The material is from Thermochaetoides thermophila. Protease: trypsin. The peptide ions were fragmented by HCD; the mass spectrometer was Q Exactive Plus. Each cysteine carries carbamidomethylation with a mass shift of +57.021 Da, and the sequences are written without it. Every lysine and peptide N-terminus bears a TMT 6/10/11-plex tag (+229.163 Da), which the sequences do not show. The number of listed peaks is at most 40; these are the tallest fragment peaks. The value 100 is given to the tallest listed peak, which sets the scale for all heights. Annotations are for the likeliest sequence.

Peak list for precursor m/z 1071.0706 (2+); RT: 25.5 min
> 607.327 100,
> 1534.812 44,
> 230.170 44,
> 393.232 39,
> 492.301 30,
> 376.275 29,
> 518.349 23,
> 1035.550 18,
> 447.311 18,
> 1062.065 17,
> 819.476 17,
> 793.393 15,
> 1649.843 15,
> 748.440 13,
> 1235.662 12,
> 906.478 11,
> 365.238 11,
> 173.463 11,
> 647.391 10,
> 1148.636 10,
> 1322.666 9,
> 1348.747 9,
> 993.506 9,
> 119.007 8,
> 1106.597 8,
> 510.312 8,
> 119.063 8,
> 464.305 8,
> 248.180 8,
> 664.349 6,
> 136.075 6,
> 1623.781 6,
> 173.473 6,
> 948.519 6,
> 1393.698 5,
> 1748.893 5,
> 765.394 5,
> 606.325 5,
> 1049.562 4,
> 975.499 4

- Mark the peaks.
  376.275 [y1 +K]; 447.311 [y2 +A]; 518.349 [y3 +A]; 647.391 [y4 +E]; 748.440 [y5 +T]; 819.476 [y6 +A]; 948.519 [y7 +E]; 1035.550 [y8 +S]; 1148.636 [y9 +L]; 1235.662 [y10 +S]; 1348.747 [y11 +L]; 1534.812 [y13 +GE]; 1649.843 [y14 +N(deam)]; 1748.893 [y15 +V]; 393.232 [b1 +Y]; 492.301 [b2 +V]; 607.327 [b3 +N(deam)]; 664.349 [b4 +G]; 793.393 [b5 +E]; 906.478 [b6 +L]; 993.506 [b7 +S]; 1106.597 [b8 +L]; 1322.666 [b10 +SE]; 1393.698 [b11 +A]; 1623.781 [b13 +TE]; 975.499 [b7-H2O]; 365.238 [a1]; 464.305 [a2]; 765.394 [a5]; 1062.065 [p-H2O++]; 136.075 [Y immonium]; 230.170 [cleaved tag]

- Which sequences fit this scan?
  1) YVN(deam)GELSLSEATEAAK: 99%

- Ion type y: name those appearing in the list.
  y1, y2, y3, y4, y5, y6, y7, y8, y9, y10, y11, y13, y14 and y15.

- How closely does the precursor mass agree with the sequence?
  m/z (calc) = 1071.0725; error = -1.8 ppm.